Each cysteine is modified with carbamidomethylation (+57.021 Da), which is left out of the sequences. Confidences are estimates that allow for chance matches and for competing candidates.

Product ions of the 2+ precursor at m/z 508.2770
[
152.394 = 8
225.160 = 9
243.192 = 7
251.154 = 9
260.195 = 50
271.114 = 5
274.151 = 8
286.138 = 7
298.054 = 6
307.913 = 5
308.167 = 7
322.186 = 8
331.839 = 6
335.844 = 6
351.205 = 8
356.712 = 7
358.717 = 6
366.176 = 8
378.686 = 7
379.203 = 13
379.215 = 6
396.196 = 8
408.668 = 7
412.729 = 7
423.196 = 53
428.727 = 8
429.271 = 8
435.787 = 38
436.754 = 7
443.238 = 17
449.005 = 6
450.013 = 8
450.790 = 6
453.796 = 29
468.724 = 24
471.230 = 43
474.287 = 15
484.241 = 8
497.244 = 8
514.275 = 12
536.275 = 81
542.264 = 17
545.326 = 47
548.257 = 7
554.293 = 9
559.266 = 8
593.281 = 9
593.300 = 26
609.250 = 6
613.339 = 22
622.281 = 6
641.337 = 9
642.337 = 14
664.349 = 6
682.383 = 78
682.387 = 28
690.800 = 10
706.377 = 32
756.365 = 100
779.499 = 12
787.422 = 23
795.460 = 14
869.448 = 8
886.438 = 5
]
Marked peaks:
260.195: y2
474.287: y4
545.326: y5
682.387: y6
795.460: y7
471.230: b4
542.264: b5
641.337: b6
756.365: b7
378.686: b7^2
869.448: b8
443.238: a4
514.275: a5
613.339: a6
286.138: internal-AVD
322.186: internal-IHA
423.196: internal-HAVD
Best match: YGIHAVDLK (99%)
Modified residues: none
Chemical formula: C47H74N12O13
Precursor mass error: -10.2 ppm
Protein match: Granzyme M (OVCH1, F1N5F0)
Observed mass: 1014.539 Da

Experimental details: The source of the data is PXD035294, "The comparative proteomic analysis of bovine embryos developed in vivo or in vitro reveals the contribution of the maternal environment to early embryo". The sample material stems from Bos taurus. The study compares the proteome of bovine embryos developed in vivo (recovered from superovulated, inseminated donors) with embryos produced in vitro, to assess the maternal contribution to early development. Pools of 4 grade-1 embryos at five stages (4-6 cell, 8-12 cell, morula, compact morula, blastocyst) were analysed by label-free quantitative nanoLC-MS/MS, with 3-4 pools per origin and stage. Sample conditions: material: pool of 4 embryos; time: 4-6 cell stage. Digestion protease: trypsin. Recorded on timsTOF.